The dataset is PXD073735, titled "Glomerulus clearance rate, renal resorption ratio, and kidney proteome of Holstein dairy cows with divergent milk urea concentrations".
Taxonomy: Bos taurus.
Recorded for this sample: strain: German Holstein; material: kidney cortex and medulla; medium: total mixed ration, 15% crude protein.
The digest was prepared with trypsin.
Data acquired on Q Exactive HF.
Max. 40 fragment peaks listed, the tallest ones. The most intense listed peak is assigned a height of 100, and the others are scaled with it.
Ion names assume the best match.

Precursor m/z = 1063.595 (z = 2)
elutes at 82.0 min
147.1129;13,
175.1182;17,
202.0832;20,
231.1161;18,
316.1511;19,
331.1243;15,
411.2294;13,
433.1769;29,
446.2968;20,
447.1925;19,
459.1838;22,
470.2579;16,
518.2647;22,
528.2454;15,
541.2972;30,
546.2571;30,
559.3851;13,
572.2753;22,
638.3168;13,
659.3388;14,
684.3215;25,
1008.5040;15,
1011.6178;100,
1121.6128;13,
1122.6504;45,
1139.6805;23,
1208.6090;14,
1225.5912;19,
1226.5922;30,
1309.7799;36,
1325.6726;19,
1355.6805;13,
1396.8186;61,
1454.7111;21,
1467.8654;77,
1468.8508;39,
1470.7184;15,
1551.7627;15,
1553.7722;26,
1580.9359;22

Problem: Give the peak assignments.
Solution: 147.1129 (y1+ +K), 446.2968 (y4+ +SVL), 559.3851 (y5+ +L), 1011.6178 (y9+), 1139.6805 (y10+ +Q), 1309.7799 (y12+ +GI), 1396.8186 (y13+ +S), 1467.8654 (y14+ +A), 1580.9359 (y15+ +I), 231.1161 (b2+ +MV), 433.1769 (b4+ +SD), 546.2571 (b5+ +L), 659.3388 (b6+ +I), 1122.6504 (y10-NH3+), 528.2454 (b5-H2O+), 518.2647 (a5+), 316.1511 (SDL internal)

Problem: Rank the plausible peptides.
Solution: MVSDLIASGIQPLQNLSVLK
Reliability: very strong
Competing matches: none
Likely also present: NSEQIVEVGEELISEYASK, 2+, precursor 1062.52. Ions: 202.0832 (b2+), 331.1243 (b3+), 459.1838 (b4+), 684.3215 (y6+), 1225.5912 (y11+)